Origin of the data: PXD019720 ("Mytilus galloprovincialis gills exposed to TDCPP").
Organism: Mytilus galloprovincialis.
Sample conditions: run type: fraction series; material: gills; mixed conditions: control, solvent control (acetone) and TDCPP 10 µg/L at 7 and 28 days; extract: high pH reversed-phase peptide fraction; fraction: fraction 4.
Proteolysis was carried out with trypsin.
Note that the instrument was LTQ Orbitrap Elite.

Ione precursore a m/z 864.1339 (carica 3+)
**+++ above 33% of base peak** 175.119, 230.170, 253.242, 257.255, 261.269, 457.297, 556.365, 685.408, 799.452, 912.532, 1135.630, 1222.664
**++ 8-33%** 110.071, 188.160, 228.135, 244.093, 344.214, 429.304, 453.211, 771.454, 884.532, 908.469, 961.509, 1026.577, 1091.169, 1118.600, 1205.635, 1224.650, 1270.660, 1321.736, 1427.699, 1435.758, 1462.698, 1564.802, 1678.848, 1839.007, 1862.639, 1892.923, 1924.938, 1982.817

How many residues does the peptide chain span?
Its length is 18 residues.

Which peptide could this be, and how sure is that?
1. [TMT6plex]-NIVENLNENVSPIK[TMT6plex]DYDR - 99%

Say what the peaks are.
b5: 799.45
cleaved tag: 230.17
y8: 1222.66
y7: 1135.63
b2: 457.30
b4: 685.41
b3: 556.37
y1: 175.12
b6: 912.53
b1: 344.21
y3: 453.21
y10: 1435.76
y8-NH3: 1205.64
y9: 1321.74
int. EN: 244.09
a2: 429.30
y11: 1564.80
a5: 771.45
b7: 1026.58
int. NL: 228.14
y12: 1678.85
y7-NH3: 1118.60
y5-NH3: 908.47

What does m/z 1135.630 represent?
The peak at m/z 1135.630 is y7: the last 7 residues (PIKDYDR), charge 1+.